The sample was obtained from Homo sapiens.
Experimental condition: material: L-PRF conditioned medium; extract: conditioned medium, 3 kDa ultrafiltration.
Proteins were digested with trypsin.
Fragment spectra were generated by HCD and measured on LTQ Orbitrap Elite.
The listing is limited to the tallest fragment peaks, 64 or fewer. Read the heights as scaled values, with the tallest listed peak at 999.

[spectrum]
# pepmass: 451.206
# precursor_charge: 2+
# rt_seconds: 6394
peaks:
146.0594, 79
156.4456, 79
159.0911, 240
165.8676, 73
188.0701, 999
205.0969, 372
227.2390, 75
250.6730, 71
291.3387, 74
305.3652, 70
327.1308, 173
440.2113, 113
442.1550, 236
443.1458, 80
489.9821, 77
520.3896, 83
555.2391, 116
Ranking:
1. DPDNIAAW, probability 80%
What each peak is: 159.0911 -> imm. W, 205.0969 -> y1, 327.1308 -> internal PDN, 440.2113 -> internal PDNI, 442.1550 -> b4, 555.2391 -> b5